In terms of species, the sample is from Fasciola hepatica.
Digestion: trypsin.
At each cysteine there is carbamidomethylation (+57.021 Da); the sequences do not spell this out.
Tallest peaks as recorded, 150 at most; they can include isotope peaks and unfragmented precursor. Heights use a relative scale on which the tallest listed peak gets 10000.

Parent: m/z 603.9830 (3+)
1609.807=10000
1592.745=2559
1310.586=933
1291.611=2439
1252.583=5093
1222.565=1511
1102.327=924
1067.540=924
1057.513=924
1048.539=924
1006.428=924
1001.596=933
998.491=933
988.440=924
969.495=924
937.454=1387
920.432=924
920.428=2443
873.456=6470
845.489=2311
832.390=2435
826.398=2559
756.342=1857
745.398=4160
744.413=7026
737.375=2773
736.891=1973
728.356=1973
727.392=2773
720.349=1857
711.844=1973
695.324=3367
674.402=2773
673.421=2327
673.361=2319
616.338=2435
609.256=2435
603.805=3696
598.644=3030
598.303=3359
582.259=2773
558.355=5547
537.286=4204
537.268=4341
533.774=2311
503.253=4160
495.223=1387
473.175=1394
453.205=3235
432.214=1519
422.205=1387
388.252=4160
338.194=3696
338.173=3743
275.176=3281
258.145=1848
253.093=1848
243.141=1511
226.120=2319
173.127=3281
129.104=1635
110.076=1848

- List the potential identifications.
  SLHDELNKEADGILQK 0.99

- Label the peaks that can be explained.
  a2 = 173.13, internal NK = 243.14, internal HD = 253.09, y2-NH3 = 258.15, y2 = 275.18, b3 = 338.17, y3 = 388.25, b4 = 453.21, y5 = 558.36, b5 = 582.26, prec-NH3³⁺ = 598.30, b6 = 695.32, b13²⁺ = 711.84, y7-NH3 = 727.39, y13-NH3²⁺ = 728.36, y13²⁺ = 736.89, y7 = 744.41, y8 = 873.46, b8-NH3 = 920.43, b8 = 937.45, b11 = 1252.58, b12-H2O = 1291.61, y14 = 1609.81

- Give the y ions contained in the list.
  y2, y3, y5, y7, y8, y13 and y14.

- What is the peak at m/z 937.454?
  The peak at m/z 937.454 belongs to b8, i.e. the first 8 residues (SLHDELNK), charge 1+.

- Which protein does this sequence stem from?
  Uncharacterized protein (D915_007071, A0A4E0R2G7), residues 394 to 409.